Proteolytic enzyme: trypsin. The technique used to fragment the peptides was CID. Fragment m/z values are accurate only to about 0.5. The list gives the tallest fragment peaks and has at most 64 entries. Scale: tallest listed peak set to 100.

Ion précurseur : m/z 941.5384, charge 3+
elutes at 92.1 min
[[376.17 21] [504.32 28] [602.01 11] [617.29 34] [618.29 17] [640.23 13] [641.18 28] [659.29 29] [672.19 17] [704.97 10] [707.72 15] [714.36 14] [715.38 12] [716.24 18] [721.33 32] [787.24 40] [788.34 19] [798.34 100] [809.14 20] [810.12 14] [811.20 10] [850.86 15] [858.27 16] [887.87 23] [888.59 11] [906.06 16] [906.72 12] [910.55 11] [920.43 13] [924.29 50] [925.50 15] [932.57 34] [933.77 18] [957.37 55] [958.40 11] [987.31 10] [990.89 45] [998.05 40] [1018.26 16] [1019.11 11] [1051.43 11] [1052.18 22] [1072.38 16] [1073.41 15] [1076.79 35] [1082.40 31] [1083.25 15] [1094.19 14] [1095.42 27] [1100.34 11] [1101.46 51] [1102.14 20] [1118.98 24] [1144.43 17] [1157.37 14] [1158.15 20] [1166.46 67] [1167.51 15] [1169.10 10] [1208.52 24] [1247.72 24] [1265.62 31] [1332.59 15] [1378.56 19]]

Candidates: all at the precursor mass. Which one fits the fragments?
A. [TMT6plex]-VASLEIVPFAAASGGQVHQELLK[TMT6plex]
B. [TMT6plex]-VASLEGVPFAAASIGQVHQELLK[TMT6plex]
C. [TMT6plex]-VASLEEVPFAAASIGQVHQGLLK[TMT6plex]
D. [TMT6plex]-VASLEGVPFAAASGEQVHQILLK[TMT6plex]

The answer is C.

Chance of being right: 0.90
Annotation:
957.37: b7
924.29: y6
787.24: y5
1082.40: b19++
659.29: y4
1247.72: y22++
1208.52: y9
376.17: y1
1102.14: b20-H2O++
788.34: y5 isotope
672.19: b11++
858.27: b6
1018.26: b18++
707.72: b12++
958.40: b7 isotope
704.97: y11++